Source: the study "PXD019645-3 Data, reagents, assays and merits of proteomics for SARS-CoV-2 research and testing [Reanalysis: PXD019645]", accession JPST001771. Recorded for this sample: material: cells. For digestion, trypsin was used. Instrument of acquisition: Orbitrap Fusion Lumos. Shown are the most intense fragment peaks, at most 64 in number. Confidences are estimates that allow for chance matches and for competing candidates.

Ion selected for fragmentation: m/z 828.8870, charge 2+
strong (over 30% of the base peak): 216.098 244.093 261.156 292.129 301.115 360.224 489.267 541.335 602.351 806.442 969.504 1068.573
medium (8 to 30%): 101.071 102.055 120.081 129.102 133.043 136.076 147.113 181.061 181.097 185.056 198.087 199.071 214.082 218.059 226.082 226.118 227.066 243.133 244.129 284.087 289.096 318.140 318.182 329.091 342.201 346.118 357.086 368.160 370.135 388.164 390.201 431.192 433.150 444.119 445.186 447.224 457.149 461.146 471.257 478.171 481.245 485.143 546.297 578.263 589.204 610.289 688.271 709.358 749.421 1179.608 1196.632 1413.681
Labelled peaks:
147.11	y1 +K
261.16	y2 +N
360.22	y3 +V
489.27	y4 +E
602.35	y5 +L
749.42	y6 +F
806.44	y7 +G
969.50	y8 +Y
1068.57	y9 +V
1196.63	y10 +Q
1413.68	y12 +GC(cam)
244.09	b2 +NE
301.12	b3 +G
461.15	b4 +C(cam)
589.20	b5 +Q
688.27	b6 +V
129.10	y1-H2O
244.13	y2-NH3
471.26	y4-H2O
1179.61	y10-NH3
226.08	b2-H2O
227.07	b2-NH3
284.09	b3-NH3
444.12	b4-NH3
216.10	a2
433.15	a4
218.06	internal GC(cam)
243.13	internal LE
289.10	internal C(cam)Q
318.18	internal GFL
342.20	internal LEV
346.12	internal GC(cam)Q
368.16	internal YGF
388.16	internal C(cam)QV
390.20	internal FLE
445.19	internal GC(cam)QV
447.22	internal GFLE
481.25	internal YGFL
101.07	imm(Q)
102.06	imm(E)
120.08	imm(F)
133.04	imm(C(cam))
136.08	imm(Y)
Ranking:
1. NEGC(cam)QVYGFLEVNK | 99%
Chemical formula: C72H109N19O24S | Measured neutral mass: 1655.759 Da | Residues the ladder does not order: N1-E2